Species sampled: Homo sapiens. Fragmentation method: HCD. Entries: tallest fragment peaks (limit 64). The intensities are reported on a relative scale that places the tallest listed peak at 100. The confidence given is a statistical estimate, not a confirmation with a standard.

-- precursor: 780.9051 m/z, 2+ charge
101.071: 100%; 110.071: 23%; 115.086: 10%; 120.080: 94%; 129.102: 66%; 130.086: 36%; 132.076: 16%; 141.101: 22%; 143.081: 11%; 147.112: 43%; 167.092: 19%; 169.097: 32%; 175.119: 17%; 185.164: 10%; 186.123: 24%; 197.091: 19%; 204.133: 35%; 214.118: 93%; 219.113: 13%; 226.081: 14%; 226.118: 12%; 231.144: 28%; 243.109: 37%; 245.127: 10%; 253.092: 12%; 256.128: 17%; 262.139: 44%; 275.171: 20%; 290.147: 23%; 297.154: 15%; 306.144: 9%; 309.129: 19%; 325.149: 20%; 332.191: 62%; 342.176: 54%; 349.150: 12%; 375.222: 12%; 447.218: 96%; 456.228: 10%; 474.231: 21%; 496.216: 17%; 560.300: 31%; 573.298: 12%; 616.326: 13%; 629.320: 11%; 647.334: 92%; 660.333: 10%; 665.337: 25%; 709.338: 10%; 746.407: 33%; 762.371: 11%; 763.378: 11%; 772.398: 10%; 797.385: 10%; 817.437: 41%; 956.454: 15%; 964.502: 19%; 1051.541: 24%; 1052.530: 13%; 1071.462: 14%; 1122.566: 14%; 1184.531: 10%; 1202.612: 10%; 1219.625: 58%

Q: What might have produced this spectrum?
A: VNQPASFAVSLN[Deamidated]GAKG
How sure: very strong

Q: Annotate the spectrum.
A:
m/z 101.07: immonium Q
m/z 120.08: immonium F
m/z 141.10: int(PA-CO)
m/z 169.10: int(PA)
m/z 186.12: a2+
m/z 197.09: b2-NH3+
m/z 204.13: y2+
m/z 214.12: b2+
m/z 219.11: int(FA)
m/z 226.12: int(QP)
m/z 243.11: int(NQ)
m/z 256.13: int(PAS)
m/z 275.17: y3+
m/z 297.15: int(QPA)
m/z 306.14: int(ASF)
m/z 325.15: b3-NH3+
m/z 332.19: y4+
m/z 342.18: b3+
m/z 447.22: y5+
m/z 474.23: int(PASFA)
m/z 560.30: y6+
m/z 573.30: int(PASFAV)
m/z 629.32: y7-H2O+
m/z 647.33: y7+
m/z 665.34: y14-H2O++
m/z 746.41: y8+
m/z 797.39: b8-H2O+
m/z 817.44: y9+
m/z 964.50: y10+
m/z 1051.54: y11+
m/z 1122.57: y12+
m/z 1219.63: y13+

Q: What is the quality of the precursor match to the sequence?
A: Theoretical m/z = 780.9045, thus error = +0.8 ppm.